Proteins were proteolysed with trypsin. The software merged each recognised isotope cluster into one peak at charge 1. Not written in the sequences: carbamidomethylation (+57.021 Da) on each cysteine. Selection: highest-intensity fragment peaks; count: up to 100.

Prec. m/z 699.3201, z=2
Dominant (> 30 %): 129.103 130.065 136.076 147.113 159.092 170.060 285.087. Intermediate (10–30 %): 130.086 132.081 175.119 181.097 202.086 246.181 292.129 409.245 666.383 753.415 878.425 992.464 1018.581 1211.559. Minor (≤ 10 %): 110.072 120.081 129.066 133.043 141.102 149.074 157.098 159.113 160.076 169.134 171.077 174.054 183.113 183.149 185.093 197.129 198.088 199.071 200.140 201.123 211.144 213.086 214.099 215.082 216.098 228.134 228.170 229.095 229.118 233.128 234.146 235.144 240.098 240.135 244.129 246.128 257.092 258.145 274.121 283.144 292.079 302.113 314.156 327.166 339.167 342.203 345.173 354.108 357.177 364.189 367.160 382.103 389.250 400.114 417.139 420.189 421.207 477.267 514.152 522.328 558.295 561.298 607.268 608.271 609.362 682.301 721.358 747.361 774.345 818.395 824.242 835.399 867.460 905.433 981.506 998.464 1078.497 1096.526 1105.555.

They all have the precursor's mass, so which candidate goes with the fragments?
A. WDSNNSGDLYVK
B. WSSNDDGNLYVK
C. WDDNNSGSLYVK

C fits best. b and y ions matched in the spectrum: 7 for A, 6 for B and 13 for C.

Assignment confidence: very high, 99%
Fragment assignments: 147.113 y1, 246.181 y2, 409.245 y3, 522.328 y4, 609.362 y5, 666.383 y6, 753.415 y7, 867.460 y8, 981.506 y9, 1096.526 y10, 1211.559 y11, 302.113 b2, 417.139 b3, 129.103 y1-H2O, 130.086 y1-NH3, 228.170 y2-H2O, 514.152 b4-NH3, 274.121 a2, 240.135 GSL-H2O internal, 258.145 GSL internal, 364.189 SLY internal, 421.207 GSLY internal, 136.076 imm Y, 159.092 imm W